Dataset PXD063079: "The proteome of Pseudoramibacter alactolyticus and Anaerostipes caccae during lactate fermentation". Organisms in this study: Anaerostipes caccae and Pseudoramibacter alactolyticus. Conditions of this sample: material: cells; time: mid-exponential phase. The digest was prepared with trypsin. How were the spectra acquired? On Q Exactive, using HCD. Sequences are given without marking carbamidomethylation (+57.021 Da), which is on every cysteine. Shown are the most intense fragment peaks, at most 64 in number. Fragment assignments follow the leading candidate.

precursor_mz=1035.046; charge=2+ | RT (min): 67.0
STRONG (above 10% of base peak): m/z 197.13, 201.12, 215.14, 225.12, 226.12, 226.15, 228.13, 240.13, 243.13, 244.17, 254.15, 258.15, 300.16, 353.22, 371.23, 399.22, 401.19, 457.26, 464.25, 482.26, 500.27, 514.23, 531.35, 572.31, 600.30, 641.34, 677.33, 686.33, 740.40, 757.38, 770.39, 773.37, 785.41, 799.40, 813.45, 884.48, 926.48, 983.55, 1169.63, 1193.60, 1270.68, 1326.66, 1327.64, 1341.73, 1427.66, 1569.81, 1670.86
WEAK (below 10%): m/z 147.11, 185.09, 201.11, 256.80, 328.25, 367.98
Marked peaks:
  147.11 y1
  244.17 y2
  572.31 y6
  813.45 y9
  884.48 y10
  983.55 y11
  1169.63 y12
  1270.68 y13
  1341.73 y14
  1569.81 y16
  785.41 y16²⁺
  1670.86 y17
  243.13 b2
  300.16 b3
  399.22 b4
  500.27 b5
  799.40 b8
  226.15 y2-H2O
  225.12 b2-H2O
  482.26 b5-H2O
  215.14 a2
  371.23 a4
  201.12 int. VT
  228.13 int. VAG
  240.13 int. GVT-H2O
  258.15 int. GVT
  686.33 int. PMATWV
Interpretation: ELGVTPMATWVAGALGGVDPK
How sure: very high
Formula: C93H149N23O28S | Theoretical neutral mass: 2068.0663 Da | Backbone bonds with an ion: 13 of 20 | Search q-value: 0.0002 | Protein: Acetyl-CoA acetyltransferase (ANACAC_00256, B0M9N4) | Neutral mass: 2068.077 Da